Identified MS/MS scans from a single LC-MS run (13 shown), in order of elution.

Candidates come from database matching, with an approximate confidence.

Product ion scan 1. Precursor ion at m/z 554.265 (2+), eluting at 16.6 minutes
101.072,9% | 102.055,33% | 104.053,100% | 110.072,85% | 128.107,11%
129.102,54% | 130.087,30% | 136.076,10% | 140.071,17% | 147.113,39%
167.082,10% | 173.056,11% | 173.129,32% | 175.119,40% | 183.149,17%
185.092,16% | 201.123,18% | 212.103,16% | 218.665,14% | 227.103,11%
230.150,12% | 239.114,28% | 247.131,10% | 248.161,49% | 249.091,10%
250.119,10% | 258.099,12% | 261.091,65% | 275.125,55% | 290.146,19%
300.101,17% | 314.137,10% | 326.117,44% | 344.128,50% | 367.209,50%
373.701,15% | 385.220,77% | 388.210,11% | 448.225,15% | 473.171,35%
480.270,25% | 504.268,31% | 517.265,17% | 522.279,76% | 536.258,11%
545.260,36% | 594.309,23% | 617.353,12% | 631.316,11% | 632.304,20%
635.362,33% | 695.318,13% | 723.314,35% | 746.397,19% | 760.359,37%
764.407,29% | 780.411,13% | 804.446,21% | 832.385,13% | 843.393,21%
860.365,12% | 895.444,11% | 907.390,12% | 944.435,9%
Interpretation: [-17.0265]-QTMEIHHTK (confident)
Molecular formula: C47H74N14O15S; Matched intensity: 70%; Precursor neutral mass: 1106.515 Da
Fragment assignments: 101.072 Q immonium | 102.055 E immonium | 104.053 M immonium | 110.072 H immonium | 129.102 y1-H2O | 130.087 y1-NH3 | 147.113 y1 | 185.092 a2 | 230.150 y2-H2O | 239.114 int. HT | 247.131 int. HH-CO | 248.161 y2 | 261.091 int. ME | 275.125 int. HH | 326.117 b3-H2O | 344.128 b3 | 367.209 y3-H2O | 373.701 y6-H2O++ | 385.220 y3 | 388.210 int. IHH | 448.225 y7++ | 473.171 b4 | 504.268 y4-H2O | 522.279 y4 | 545.260 precursor-H2O++ | 617.353 y5-H2O | 635.362 y5 | 695.318 a6 | 723.314 b6 | 746.397 y6-H2O | 764.407 y6 | 860.365 b7 | 895.444 y7

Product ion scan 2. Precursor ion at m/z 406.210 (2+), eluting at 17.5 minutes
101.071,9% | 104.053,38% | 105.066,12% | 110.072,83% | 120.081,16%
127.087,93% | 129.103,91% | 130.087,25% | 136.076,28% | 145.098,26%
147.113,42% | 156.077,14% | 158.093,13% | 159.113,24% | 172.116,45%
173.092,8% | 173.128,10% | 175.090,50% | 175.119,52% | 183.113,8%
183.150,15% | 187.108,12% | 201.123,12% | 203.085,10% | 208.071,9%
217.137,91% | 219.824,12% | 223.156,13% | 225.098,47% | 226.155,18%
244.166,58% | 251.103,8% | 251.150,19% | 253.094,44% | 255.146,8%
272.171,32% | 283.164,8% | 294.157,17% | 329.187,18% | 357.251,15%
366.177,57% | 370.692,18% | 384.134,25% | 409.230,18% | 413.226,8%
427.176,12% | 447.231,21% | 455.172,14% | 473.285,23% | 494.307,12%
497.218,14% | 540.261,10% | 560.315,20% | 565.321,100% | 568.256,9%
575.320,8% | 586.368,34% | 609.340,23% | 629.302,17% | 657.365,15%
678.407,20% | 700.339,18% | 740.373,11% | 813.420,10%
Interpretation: AMDHLPK (confident)
Molecular formula: C35H58N10O10S; Matched intensity: 38%; Precursor neutral mass: 810.405 Da
Fragment assignments: 104.053 M immonium | 110.072 H immonium | 129.103 y1-H2O | 130.087 y1-NH3 | 147.113 y1 | 175.090 a2 | 203.085 b2 | 226.155 y2-H2O | 244.166 y2 | 357.251 y3 | 366.177 int. DHL | 370.692 y6++ | 384.134 int. MDH | 427.176 a4 | 455.172 b4 | 494.307 y4 | 497.218 int. MDHL | 540.261 a5 | 568.256 b5 | 609.340 y5 | 740.373 y6

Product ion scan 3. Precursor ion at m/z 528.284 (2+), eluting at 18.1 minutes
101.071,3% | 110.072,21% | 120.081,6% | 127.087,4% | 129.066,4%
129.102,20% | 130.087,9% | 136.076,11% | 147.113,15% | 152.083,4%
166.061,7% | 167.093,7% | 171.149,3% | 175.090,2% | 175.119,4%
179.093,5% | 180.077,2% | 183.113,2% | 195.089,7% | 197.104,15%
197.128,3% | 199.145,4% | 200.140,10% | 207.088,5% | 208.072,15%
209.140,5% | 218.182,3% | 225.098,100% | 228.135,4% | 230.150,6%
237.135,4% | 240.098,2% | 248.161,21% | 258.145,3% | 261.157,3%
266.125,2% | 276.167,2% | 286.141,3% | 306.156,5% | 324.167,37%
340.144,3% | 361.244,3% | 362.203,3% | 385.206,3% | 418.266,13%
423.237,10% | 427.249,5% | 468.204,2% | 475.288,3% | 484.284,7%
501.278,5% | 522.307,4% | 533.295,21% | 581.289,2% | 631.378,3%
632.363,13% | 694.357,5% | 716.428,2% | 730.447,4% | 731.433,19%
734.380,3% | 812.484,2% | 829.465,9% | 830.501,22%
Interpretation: AMHQILSQK (fairly confident)
Molecular formula: C45H78N14O13S; Matched intensity: 17%; Precursor neutral mass: 1054.553 Da
Fragment assignments: 101.071 Q immonium | 110.072 H immonium | 129.102 y1-H2O | 130.087 y1-NH3 | 147.113 y1 | 175.090 a2 | 258.145 y2-NH3 | 340.144 b3 | 362.203 y3 | 427.249 y7++ | 468.204 b4 | 475.288 y4 | 581.289 b5 | 716.428 y6

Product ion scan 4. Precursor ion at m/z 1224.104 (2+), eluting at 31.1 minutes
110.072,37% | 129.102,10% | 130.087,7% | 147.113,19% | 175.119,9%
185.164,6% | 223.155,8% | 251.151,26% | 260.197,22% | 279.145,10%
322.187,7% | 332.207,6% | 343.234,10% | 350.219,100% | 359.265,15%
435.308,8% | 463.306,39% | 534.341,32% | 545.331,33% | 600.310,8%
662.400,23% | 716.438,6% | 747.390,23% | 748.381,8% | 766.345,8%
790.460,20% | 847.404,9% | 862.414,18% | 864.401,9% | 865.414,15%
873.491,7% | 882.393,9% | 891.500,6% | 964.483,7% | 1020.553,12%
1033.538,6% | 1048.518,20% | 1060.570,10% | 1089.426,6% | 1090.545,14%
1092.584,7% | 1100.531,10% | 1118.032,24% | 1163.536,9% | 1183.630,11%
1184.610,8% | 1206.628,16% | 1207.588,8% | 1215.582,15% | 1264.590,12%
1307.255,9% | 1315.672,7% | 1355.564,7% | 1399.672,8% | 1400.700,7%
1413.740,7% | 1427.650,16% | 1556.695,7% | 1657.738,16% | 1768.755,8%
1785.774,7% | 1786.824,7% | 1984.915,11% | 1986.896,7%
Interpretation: VIHLAQQTEYTDSVDSDGEVIK (confident)
Molecular formula: C105H167N27O40; Matched intensity: 73%; Precursor neutral mass: 2446.193 Da
Fragment assignments: 110.072 H immonium | 129.102 y1-H2O | 130.087 y1-NH3 | 147.113 y1 | 185.164 a2 | 223.155 int. IH-CO | 251.151 int. IH | 260.197 y2 | 322.187 int. HLA | 332.207 b3-H2O | 350.219 b3 | 359.265 y3 | 435.308 a4 | 463.306 b4 | 534.341 b5 | 545.331 y5 | 662.400 b6 | 747.390 y7 | 790.460 b7 | 862.414 y8 | 873.491 b8-H2O | 891.500 b8 | 1020.553 b9 | 1048.518 y10 | 1118.032 y20++ | 1163.536 y11 | 1183.630 b10 | 1215.582 precursor-NH3++ | 1264.590 y12 | 1399.672 b12 | 1427.650 y13 | 1556.695 y14 | 1657.738 y15 | 1768.755 y16-NH3 | 1785.774 y16 | 1984.915 y18

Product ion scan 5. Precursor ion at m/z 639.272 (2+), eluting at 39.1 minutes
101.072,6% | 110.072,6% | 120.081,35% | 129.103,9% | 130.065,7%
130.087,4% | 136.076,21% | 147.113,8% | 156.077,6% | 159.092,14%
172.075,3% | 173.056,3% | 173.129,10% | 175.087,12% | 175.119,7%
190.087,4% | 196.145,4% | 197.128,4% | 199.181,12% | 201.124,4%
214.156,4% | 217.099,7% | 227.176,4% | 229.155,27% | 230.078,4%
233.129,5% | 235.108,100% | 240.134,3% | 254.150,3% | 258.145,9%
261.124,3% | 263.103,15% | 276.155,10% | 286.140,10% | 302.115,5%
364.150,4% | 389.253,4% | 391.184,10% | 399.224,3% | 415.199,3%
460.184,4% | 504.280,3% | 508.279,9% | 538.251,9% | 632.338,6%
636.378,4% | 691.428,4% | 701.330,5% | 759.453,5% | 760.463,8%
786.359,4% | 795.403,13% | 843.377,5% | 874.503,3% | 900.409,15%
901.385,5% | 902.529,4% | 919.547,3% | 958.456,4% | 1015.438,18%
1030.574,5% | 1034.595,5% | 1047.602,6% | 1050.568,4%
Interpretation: DFDGGFTFDEK (confident)
Molecular formula: C58H76N12O21; Matched intensity: 45%; Precursor neutral mass: 1276.529 Da
Fragment assignments: 120.081 F immonium | 129.103 y1-H2O | 130.087 y1-NH3 | 147.113 y1 | 173.056 int. DG | 230.078 int. DGG | 235.108 a2 | 258.145 y2-H2O | 263.103 b2 | 276.155 y2 | 364.150 int. TFD | 391.184 y3 | 538.251 y4 | 900.409 y8 | 1015.438 y9

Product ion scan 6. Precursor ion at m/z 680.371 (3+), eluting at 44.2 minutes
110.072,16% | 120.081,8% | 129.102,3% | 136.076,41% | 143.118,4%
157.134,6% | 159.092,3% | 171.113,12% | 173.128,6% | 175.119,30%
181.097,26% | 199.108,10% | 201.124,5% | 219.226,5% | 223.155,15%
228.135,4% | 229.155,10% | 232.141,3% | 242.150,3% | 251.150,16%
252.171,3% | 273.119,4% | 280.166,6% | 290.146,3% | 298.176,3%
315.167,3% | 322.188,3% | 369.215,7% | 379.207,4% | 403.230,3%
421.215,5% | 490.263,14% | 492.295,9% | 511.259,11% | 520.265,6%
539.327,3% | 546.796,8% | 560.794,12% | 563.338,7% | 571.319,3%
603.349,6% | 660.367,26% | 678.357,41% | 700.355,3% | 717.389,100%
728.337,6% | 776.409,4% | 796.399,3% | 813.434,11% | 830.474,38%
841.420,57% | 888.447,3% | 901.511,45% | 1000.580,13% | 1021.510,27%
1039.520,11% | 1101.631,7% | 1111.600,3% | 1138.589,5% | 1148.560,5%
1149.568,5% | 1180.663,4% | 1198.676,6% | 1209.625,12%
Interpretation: HIAGLADYPTVAIGGISIDR (confident)
Molecular formula: C91H147N25O28; Matched intensity: 86%; Precursor neutral mass: 2038.091 Da
Fragment assignments: 110.072 H immonium | 136.076 Y immonium | 143.118 int. GL-CO | 171.113 int. GL | 173.128 int. TV-CO | 175.119 y1 | 181.097 int. PT-H2O | 199.108 int. PT | 201.124 int. TV | 223.155 a2 | 228.135 int. IGG | 242.150 int. IAG | 251.150 b2 | 273.119 y2-NH3 | 280.166 int. PTV-H2O | 290.146 y2 | 298.176 int. PTV | 315.167 int. GGIS | 322.188 b3 | 369.215 int. PTVA | 379.207 b4 | 403.230 y3 | 421.215 b8++ | 490.263 y4 | 492.295 b5 | 511.259 b10-H2O++ | 520.265 b10++ | 560.794 b11-H2O++ | 603.349 y5 | 660.367 y6 | 678.357 b7 | 717.389 y7 | 830.474 y8 | 841.420 b8 | 901.511 y9 | 1000.580 y10 | 1021.510 b10-H2O | 1039.520 b10 | 1101.631 y11 | 1138.589 b11 | 1180.663 y12-H2O | 1198.676 y12 | 1209.625 b12

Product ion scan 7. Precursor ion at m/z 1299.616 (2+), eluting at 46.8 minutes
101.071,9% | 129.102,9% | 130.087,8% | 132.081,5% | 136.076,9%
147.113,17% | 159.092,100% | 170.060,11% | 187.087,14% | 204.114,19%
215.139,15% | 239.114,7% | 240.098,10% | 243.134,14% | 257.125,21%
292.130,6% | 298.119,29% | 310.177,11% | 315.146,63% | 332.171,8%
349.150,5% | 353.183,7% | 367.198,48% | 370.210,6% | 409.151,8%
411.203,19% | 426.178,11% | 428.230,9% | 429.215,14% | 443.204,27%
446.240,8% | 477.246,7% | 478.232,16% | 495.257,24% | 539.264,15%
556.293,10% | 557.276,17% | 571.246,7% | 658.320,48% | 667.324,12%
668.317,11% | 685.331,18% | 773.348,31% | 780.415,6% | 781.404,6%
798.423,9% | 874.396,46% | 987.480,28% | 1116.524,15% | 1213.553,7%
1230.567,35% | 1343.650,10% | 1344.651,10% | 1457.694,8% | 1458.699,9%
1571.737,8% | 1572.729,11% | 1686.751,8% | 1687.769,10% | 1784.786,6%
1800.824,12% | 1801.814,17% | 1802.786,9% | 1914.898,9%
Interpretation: EIWQQLNDNNINELTDYQGYK (confident)
Molecular formula: C114H168N30O40; Matched intensity: 77%; Precursor neutral mass: 2597.217 Da
Fragment assignments: 101.071 Q immonium | 129.102 y1-H2O | 130.087 y1-NH3 | 136.076 Y immonium | 147.113 y1 | 159.092 W immonium | 215.139 a2 | 243.134 b2 | 257.125 int. QQ | 292.130 int. YQ | 310.177 y2 | 315.146 int. WQ | 349.150 int. YQG | 367.198 y3 | 370.210 int. QQL | 411.203 b3-H2O | 428.230 int. IWQ | 429.215 b3 | 443.204 int. WQQ | 477.246 y4-H2O | 478.232 y4-NH3 | 495.257 y4 | 539.264 b4-H2O | 557.276 b4 | 658.320 y5 | 667.324 b5-H2O | 685.331 b5 | 773.348 y6 | 798.423 b6 | 874.396 y7 | 987.480 y8 | 1116.524 y9 | 1230.567 y10 | 1343.650 y11 | 1344.651 y11 13C | 1457.694 y12 | 1458.699 y12 13C | 1571.737 y13 | 1572.729 y13 13C | 1686.751 y14 | 1687.769 y14 13C

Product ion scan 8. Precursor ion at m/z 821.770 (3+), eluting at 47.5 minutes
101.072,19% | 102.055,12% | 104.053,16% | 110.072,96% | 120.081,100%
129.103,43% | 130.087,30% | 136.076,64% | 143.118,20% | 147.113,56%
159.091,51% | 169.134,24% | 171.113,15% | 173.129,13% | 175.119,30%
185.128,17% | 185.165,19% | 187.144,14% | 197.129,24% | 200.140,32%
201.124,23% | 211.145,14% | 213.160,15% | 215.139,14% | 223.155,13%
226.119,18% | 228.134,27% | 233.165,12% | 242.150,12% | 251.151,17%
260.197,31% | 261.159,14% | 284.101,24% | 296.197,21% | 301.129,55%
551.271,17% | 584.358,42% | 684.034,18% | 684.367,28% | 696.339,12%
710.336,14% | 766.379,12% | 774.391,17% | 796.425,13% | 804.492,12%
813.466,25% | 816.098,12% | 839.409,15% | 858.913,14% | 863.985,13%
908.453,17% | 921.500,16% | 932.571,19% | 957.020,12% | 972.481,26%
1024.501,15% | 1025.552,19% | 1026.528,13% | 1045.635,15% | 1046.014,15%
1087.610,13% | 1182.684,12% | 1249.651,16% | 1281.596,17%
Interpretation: WNIHADTPQAFHIQGVQFLIK (confident)
Molecular formula: C116H171N31O29; Matched intensity: 66%; Precursor neutral mass: 2462.288 Da
Fragment assignments: 101.072 Q immonium | 110.072 H immonium | 120.081 F immonium | 129.103 y1-H2O | 130.087 y1-NH3 | 147.113 y1 | 159.091 W immonium | 187.144 y3++ | 200.140 int. NI-CO | 223.155 int. IH-CO | 226.119 int. PQ | 228.134 int. NI | 233.165 int. FL-CO | 242.150 int. IQ | 251.151 int. IH | 260.197 y2 | 261.159 int. FL | 284.101 b2-NH3 | 301.129 b2 | 551.271 b4 | 684.034 y18+++ | 684.367 y18+++ 13C | 766.379 b13++ | 804.492 y7 | 813.466 y14++ | 816.098 precursor-NH3+++ | 858.913 b15++ | 863.985 y15++ | 908.453 b16++ | 921.500 y16++ | 932.571 y8 | 957.020 y17++ | 972.481 b17++ | 1025.552 y18++ | 1045.635 y9 | 1046.014 b18++ | 1182.684 y10 | 1281.596 b11

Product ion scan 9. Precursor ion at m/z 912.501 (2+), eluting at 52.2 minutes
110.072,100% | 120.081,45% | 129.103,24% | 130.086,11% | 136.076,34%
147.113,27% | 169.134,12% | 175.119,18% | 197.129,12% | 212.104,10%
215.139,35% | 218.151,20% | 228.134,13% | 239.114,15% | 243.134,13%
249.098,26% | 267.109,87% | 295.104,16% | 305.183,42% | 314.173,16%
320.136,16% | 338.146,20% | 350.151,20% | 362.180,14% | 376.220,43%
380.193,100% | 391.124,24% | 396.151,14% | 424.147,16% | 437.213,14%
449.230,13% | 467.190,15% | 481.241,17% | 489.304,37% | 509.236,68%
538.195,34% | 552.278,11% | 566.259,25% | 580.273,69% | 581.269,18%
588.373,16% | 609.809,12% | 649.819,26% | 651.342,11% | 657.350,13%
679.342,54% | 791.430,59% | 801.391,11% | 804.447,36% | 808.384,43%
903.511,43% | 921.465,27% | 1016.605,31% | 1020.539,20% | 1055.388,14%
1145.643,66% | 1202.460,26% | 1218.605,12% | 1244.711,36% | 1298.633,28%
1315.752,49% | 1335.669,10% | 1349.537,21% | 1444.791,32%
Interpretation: IEHEAVEIVSEVLASAK (fairly confident)
Molecular formula: C80H134N20O28; Matched intensity: 74%; Precursor neutral mass: 1822.987 Da
Fragment assignments: 110.072 H immonium | 129.103 y1-H2O | 130.086 y1-NH3 | 147.113 y1 | 215.139 a2 | 218.151 y2 | 239.114 int. EH-CO | 243.134 b2 | 249.098 int. EH-H2O | 267.109 int. EH | 305.183 y3 | 320.136 int. HEA-H2O | 338.146 int. HEA | 362.180 b3-H2O | 376.220 y4 | 380.193 b3 | 396.151 int. EHE | 437.213 int. HEAV | 467.190 int. EHEA | 481.241 a4 | 489.304 y5 | 509.236 b4 | 552.278 a5 | 580.273 b5 | 588.373 y6 | 609.809 b11-H2O++ | 679.342 b6 | 791.430 y15++ | 804.447 y8 | 808.384 b7 | 903.511 y9 | 921.465 b8 | 1016.605 y10 | 1020.539 b9 | 1145.643 y11 | 1218.605 b11-H2O | 1244.711 y12 | 1315.752 y13 | 1335.669 b12 | 1444.791 y14

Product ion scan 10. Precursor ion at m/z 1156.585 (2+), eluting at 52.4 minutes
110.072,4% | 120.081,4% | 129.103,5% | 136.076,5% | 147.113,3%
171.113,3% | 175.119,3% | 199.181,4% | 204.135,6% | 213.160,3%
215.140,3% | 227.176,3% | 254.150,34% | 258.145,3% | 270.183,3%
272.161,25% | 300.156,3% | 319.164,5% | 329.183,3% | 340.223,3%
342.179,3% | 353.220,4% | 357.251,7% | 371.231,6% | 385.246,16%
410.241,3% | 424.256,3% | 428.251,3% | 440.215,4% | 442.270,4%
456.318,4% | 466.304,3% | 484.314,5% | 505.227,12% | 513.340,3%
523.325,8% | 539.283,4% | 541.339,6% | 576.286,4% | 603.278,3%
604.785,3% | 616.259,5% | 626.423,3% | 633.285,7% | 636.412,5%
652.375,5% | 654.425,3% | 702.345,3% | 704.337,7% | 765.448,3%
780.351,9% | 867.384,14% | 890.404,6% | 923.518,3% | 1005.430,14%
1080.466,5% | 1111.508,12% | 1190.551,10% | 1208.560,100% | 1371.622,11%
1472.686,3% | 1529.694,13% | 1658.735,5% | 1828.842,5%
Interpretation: GTLIVGLEGTYPPFSFQGEDGK (fairly confident)
Molecular formula: C106H158N24O34; Matched intensity: 82%; Precursor neutral mass: 2311.155 Da
Fragment assignments: 120.081 F immonium | 129.103 y1-H2O | 136.076 Y immonium | 147.113 y1 | 171.113 int. GL | 199.181 int. LI-CO | 204.135 y2 | 213.160 int. IV | 215.140 int. TL | 227.176 int. LI | 254.150 b3-H2O | 270.183 int. IVG | 272.161 b3 | 300.156 int. GLE | 319.164 y3 | 357.251 a4 | 385.246 b4 | 456.318 a5 | 466.304 b5-H2O | 484.314 b5 | 505.227 y5 | 513.340 a6 | 523.325 b6-H2O | 541.339 b6 | 576.286 int. PPFSF | 604.785 y11++ | 616.259 y6-NH3 | 626.423 a7 | 633.285 y6 | 636.412 b7-H2O | 654.425 b7 | 704.337 int. PPFSFQ | 765.448 b8-H2O | 780.351 y7 | 867.384 y8 | 923.518 b10-H2O | 1111.508 y10 | 1190.551 y11-H2O | 1208.560 y11 | 1371.622 y12 | 1472.686 y13 | 1529.694 y14 | 1658.735 y15 | 1828.842 y17

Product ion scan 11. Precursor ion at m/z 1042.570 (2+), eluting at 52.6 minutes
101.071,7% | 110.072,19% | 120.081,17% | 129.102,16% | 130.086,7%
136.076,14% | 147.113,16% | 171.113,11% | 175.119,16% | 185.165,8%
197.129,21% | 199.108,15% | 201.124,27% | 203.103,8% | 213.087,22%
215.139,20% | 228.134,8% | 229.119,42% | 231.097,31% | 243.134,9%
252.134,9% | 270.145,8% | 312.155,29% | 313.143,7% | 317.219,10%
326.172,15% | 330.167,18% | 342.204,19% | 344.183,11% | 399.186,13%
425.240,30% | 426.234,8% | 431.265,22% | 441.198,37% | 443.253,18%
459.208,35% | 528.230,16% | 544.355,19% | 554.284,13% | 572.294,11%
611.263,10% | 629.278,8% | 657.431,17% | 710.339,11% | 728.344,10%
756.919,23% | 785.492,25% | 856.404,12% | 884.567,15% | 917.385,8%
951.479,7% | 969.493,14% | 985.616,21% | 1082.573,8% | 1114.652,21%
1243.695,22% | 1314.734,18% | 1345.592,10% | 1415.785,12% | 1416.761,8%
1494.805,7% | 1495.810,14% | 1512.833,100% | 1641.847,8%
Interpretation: IDITEPTAEETVQIINGLK (fairly confident)
Molecular formula: C91H154N22O33; Matched intensity: 77%; Precursor neutral mass: 2083.125 Da
Fragment assignments: 101.071 Q immonium | 129.102 y1-H2O | 130.086 y1-NH3 | 147.113 y1 | 171.113 int. GL | 197.129 int. IT-H2O | 199.108 int. PT | 201.124 a2 | 203.103 int. TE-CO | 213.087 int. TE-H2O | 215.139 int. IT | 228.134 int. VQ | 229.119 b2 | 231.097 int. TE | 252.134 int. PTA-H2O | 270.145 int. PTA | 312.155 int. DIT-H2O | 317.219 y3 | 326.172 int. ITE-H2O | 330.167 int. DIT | 342.204 b3 | 344.183 int. ITE | 425.240 b4-H2O | 431.265 y4 | 443.253 b4 | 459.208 int. DITE | 528.230 int. PTAEE | 544.355 y5 | 554.284 b5-H2O | 572.294 b5 | 629.278 int. PTAEET | 657.431 y6 | 756.919 y14++ | 785.492 y7 | 884.567 y8 | 985.616 y9 | 1114.652 y10 | 1243.695 y11 | 1314.734 y12 | 1415.785 y13 | 1494.805 y14-H2O | 1495.810 y14-NH3 | 1512.833 y14

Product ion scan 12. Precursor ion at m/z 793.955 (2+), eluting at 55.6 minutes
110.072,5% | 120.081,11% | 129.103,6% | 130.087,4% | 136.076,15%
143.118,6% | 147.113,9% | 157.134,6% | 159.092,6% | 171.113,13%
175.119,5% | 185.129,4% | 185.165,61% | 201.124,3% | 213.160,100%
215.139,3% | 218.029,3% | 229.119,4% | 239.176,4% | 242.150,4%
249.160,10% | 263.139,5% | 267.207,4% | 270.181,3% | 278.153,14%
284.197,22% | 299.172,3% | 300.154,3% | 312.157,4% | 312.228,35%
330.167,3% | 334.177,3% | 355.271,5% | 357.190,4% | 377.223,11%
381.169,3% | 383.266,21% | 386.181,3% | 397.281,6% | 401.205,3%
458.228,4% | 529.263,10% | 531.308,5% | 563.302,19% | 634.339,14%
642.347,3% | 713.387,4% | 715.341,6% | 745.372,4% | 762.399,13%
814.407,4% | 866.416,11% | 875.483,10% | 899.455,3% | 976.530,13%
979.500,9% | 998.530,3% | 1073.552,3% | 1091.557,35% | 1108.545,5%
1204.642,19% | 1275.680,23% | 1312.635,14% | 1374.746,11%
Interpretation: VLVAIDTLQAWVMK (confident)
Molecular formula: C74H123N17O19S; Matched intensity: 77%; Precursor neutral mass: 1585.895 Da
Fragment assignments: 129.103 y1-H2O | 130.087 y1-NH3 | 143.118 int. VA-CO | 147.113 y1 | 157.134 int. AI-CO | 159.092 W immonium | 171.113 int. VA | 185.129 int. AI | 185.165 a2 | 201.124 int. ID-CO | 213.160 b2 | 215.139 int. TL | 229.119 int. ID | 242.150 int. LQ | 278.153 y2 | 284.197 int. LVA | 300.154 int. AID | 312.157 int. IDT-H2O | 312.228 b3 | 330.167 int. IDT | 355.271 a4 | 357.190 int. AWV | 377.223 y3 | 383.266 b4 | 386.181 int. QAW | 397.281 int. LVAI | 401.205 int. AIDT | 458.228 int. DTLQ | 563.302 y4 | 634.339 y5 | 745.372 y6-NH3 | 762.399 y6 | 875.483 y7 | 976.530 y8 | 1073.552 y9-H2O | 1091.557 y9 | 1204.642 y10 | 1275.680 y11 | 1374.746 y12

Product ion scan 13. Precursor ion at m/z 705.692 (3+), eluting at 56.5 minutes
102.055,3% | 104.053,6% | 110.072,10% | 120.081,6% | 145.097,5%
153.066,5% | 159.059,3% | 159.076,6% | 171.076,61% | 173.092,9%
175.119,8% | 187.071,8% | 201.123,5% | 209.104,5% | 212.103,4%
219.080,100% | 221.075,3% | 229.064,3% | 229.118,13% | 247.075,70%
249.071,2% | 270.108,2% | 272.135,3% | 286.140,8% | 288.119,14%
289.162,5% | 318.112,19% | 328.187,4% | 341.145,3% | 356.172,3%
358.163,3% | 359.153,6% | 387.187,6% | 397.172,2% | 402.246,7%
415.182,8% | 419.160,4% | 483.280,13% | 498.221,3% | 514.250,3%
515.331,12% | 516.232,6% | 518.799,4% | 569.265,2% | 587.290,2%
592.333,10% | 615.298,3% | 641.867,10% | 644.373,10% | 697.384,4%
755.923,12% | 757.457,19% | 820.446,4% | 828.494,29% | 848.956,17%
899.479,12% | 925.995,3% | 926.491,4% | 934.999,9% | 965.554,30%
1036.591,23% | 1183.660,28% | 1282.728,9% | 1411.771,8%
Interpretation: DMATGEVEVFAHALEIINR (confident)
Molecular formula: C92H147N25O30S; Matched intensity: 85%; Precursor neutral mass: 2114.054 Da
Fragment assignments: 102.055 E immonium | 104.053 M immonium | 110.072 H immonium | 120.081 F immonium | 145.097 int. AT-CO | 159.076 int. TG | 173.092 int. AT | 175.119 y1 | 187.071 int. GE | 201.123 int. EV-CO | 209.104 int. AH | 219.080 a2 | 229.064 b2-H2O | 229.118 int. EV | 247.075 b2 | 270.108 int. TGE-H2O | 272.135 y2-NH3 | 286.140 int. GEV | 288.119 int. TGE | 289.162 y2 | 318.112 b3 | 328.187 int. VEV | 356.172 int. FAH | 358.163 int. EVE | 387.187 int. TGEV | 402.246 y3 | 415.182 int. GEVE | 419.160 b4 | 483.280 y8++ | 515.331 y4 | 518.799 y9++ | 592.333 y10++ | 641.867 y11++ | 644.373 y5 | 697.384 y12-H2O++ | 755.923 y13++ | 757.457 y6 | 820.446 y14++ | 828.494 y7 | 848.956 y15++ | 899.479 y16++ | 925.995 y17-H2O++ | 926.491 y17-NH3++ | 934.999 y17++ | 965.554 y8 | 1036.591 y9 | 1183.660 y10 | 1282.728 y11 | 1411.771 y12

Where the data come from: Proteins were proteolysed with trypsin. Instrument used: Q Exactive.